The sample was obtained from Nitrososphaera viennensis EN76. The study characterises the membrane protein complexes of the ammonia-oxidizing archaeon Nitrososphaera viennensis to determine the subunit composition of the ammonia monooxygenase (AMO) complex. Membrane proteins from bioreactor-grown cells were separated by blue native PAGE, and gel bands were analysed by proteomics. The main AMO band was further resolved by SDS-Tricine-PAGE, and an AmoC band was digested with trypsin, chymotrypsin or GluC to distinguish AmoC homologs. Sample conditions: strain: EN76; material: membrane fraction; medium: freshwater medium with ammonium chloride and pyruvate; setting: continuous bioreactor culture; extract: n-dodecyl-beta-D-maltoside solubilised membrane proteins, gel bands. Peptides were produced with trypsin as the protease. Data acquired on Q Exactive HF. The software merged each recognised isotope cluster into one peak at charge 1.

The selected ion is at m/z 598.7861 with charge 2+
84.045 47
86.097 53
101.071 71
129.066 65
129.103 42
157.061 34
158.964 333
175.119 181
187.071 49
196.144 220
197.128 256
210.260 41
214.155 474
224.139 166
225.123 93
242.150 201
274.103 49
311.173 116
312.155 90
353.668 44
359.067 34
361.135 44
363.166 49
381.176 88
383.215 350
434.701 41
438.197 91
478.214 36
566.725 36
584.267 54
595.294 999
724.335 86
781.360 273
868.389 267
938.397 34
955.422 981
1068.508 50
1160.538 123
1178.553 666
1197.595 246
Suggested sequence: QLSSGEPDAHR
Certainty: 99%
Lower-ranked matches: none in contention
PTMs: none | Elemental formula: C48H77N17O19 | Matched intensity: 68% | Bond coverage: 8 of 10 | Protein: Uncharacterized protein (NVIE_024640, A0A060HML0)
Fragment ions:
84.05	Imm-E-H2O
86.10	Imm-L/I
101.07	a1
175.12	y1
187.07	int(GE)
214.16	a2
224.14	b2-H2O
225.12	b2-NH3
242.15	b2
274.10	int(SGE)
311.17	b3-H2O
312.16	b3-NH3
353.67	y6-H2O++
361.14	int(SSGE)
383.22	y3
434.70	y8++
478.21	y9++
584.27	b6-H2O
595.29	y5
724.34	y6
781.36	y7
868.39	y8
938.40	y9-NH3
955.42	y9
1068.51	y10